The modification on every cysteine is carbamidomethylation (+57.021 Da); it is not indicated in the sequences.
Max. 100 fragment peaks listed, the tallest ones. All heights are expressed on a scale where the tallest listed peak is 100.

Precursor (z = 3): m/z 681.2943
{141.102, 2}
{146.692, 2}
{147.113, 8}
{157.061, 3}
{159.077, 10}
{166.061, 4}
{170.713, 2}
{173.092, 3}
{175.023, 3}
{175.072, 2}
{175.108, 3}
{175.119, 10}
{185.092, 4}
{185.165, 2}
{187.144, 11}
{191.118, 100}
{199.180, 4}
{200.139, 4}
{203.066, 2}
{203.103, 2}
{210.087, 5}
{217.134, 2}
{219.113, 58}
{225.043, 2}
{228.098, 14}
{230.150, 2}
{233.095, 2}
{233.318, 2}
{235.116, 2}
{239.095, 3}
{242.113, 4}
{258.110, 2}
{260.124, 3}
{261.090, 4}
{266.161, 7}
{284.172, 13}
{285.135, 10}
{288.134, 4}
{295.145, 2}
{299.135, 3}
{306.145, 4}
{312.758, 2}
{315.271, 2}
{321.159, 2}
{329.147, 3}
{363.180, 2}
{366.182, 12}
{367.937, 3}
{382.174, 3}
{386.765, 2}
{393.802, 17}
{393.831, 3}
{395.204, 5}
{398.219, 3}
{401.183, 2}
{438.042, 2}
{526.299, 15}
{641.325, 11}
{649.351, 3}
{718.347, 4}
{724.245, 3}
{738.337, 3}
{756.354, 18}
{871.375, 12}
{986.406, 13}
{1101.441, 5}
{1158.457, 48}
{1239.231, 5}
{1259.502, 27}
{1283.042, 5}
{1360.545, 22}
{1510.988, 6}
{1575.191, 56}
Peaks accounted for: 147.113 (y1); 284.172 (y2); 526.299 (y4); 641.325 (y5); 756.354 (y6); 871.375 (y7); 986.406 (y8); 1101.441 (y9); 1158.457 (y10); 1259.502 (y11); 1360.545 (y12); 219.113 (b2); 366.182 (b3); 266.161 (y2-H2O); 395.204 (y3-H2O); 738.337 (y6-H2O); 191.118 (a2); 157.061 (SS-H2O internal); 159.077 (AS internal); 173.092 (AT internal); 175.072 (SS internal); 175.108 (TT-CO internal); 185.092 (TT-H2O internal); 203.103 (TT internal); 242.113 (SAT-H2O internal); 260.124 (SAT internal); 288.134 (FAS-H2O internal); 295.145 (FF internal); 306.145 (FAS internal)
Putative IDs:
* AFFASSATTGDDDN(deam)DIEHK (99%)
Formula: C86H124N22O36
Calculated mass: 2040.8549 Da
Explained intensity: 65%
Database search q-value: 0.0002
Species: Schistosoma mansoni
Neutral mass: 2040.861 Da
Order not shown by the fragments: A1-F2, A4-A7, I16-E17

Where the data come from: This one is from Schistosoma mansoni. Sample details: material: esophageal fragment; time: adult, 45 days after mouse infection. The proteins were cleaved with trypsin.